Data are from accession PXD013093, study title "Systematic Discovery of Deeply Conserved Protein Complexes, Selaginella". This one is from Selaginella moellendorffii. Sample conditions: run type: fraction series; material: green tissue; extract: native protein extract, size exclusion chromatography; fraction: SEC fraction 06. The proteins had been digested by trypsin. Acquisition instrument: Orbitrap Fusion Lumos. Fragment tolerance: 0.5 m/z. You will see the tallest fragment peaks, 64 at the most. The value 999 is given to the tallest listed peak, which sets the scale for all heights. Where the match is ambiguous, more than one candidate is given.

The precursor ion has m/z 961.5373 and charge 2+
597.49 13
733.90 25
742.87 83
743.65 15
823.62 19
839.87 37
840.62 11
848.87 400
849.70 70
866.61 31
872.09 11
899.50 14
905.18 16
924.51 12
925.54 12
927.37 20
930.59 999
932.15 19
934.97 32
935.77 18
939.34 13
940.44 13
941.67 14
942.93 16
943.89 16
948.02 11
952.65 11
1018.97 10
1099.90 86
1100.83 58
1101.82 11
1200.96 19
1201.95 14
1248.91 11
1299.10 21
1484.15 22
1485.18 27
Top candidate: LLPDPWTPETGLVTAALK
How sure: fairly confident
Modifications: none | Elemental formula: C90H144N20O26 | Monoisotopic mass: 1921.0561 Da | Backbone bonds with an ion: 3 of 17 | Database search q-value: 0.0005 | Precursor neutral mass: 1921.060 Da
Fragment annotation:
- y16²⁺, 848.87
- y11, 1099.90
- y14²⁺, 742.87
- y11 isotope, 1100.83
- y16-H2O²⁺, 839.87
- y14-H2O²⁺, 733.90
- y14, 1484.15